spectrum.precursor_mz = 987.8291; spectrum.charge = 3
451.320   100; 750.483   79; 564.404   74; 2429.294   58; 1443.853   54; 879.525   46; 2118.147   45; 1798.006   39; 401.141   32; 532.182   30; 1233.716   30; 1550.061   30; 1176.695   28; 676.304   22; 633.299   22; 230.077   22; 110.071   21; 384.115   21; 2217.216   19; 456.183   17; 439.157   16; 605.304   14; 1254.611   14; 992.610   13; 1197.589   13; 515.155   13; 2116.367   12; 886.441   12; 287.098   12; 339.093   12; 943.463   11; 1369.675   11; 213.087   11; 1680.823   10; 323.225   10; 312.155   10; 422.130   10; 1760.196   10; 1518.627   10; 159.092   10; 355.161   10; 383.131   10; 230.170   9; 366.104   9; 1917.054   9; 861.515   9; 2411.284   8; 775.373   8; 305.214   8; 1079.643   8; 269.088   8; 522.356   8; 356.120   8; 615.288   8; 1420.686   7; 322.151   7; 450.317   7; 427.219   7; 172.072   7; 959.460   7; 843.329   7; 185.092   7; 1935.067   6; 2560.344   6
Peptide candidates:
  DNGNMPDVPSHPQEPLGPSLEWLK[TMTpro] (50%)
  DNGNMPDVPSHPQEPLGPSLEWIK[TMTpro] (50%)
Leucine and isoleucine cannot be told apart here.
Neutral mass: 2960.465 Da
Annotated peaks, assuming the first:
imm H	110.071
imm W	159.092
int. NG	172.072
int. PS	185.092
int. PD	213.087
b2	230.077
b3-18	269.088
b3	287.098
whole tag	305.214
int. PDV	312.155
int. PSH	322.151
int. PQE	355.161
b4-18	383.131
b4-17	384.115
b4	401.141
int. PSLE	427.219
y1	451.320
b5-17	515.155
b5	532.182
y2	564.404
int. PDVPSH	633.299
int. PSHPQE	676.304
y3	750.483
b8	843.329
y4-18	861.515
y4	879.525
y5	992.610
y6	1079.643
y7	1176.695
y8	1233.716
y10	1443.853
b14	1518.627
y13	1798.006
y14-18	1917.054
y14	1935.067

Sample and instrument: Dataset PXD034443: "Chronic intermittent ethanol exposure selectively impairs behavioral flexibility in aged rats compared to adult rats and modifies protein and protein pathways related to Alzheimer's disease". Sample source (organism): Rattus norvegicus. Conditions of this sample: material: hippocampus; time: aged (70 weeks old at start); tmt mix: ethanol gavage and water gavage rats; fraction: 19. For digestion, trypsin was used. The measurements were made on Q Exactive HF.